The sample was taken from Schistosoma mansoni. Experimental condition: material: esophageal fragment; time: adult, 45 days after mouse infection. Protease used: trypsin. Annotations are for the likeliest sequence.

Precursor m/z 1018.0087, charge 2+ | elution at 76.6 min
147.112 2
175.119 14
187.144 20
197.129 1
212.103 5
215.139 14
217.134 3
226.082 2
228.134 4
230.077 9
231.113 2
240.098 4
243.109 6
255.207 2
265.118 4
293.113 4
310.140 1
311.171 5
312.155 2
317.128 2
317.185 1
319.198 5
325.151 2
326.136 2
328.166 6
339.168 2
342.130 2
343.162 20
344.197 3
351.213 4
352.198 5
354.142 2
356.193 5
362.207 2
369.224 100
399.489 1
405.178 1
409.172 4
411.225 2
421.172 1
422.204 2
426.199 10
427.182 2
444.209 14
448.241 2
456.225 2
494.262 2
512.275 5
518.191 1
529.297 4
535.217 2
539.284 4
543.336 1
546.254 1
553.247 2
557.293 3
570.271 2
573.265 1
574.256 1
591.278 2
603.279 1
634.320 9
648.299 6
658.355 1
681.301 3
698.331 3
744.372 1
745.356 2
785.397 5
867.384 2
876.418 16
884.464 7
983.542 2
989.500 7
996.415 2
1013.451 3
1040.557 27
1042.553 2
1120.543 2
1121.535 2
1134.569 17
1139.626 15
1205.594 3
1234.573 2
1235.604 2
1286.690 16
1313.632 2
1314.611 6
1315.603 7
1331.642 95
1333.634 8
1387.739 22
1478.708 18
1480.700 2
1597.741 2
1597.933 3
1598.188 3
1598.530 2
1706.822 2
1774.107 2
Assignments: 147.11: y1 +K, 319.20: y3 +TA, 448.24: y4 +E, 634.32: y5 +W, 876.42: y7 +NQ, 989.50: y8 +L, 1120.54: y9 +M, 1331.64: y11 +PN, 1478.71: y12 +F, 1706.82: y14 +DL, 215.14: b2 +TL, 444.21: b4 +ND, 557.29: b5 +L, 744.37: y6-18, 745.36: y6-17, 1313.63: y11-18, 1314.61: y11-17, 197.13: b2-18, 311.17: b3-18, 312.16: b3-17, 426.20: b4-18, 427.18: b4-17, 539.28: b5-18, 187.14: a2, 529.30: a5, 343.16: internal LND, 356.19: internal LNQ, 456.23: internal PNML, 570.27: internal PNMLN, 698.33: internal PNMLNQ, 1315.60: y11-17 iso1
Candidates:
1. TLNDLFPNMLNQWETAK (0.90)
Precursor mass error: +7.3 ppm; Bonds covered: 12 of 16; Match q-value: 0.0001; Protein: Transcription factor BTF3 (G4VLL3); Location: 101-117; Observed mass: 2034.003 Da; Order taken from the database: T1-L2, P7-N8, N11-Q12, T15-A16
Likely interfering peptide: YEQNLTFVGVVGMLDPPR/2 at m/z 1018.02, with 175.12: y1, 293.11: b2, 369.22: y3, 421.17: b3, 535.22: b4, 648.30: b5, 785.40: y7, 884.46: y8, 1040.56: y10, 1139.63: y11, 1286.69: y12, 1387.74: y13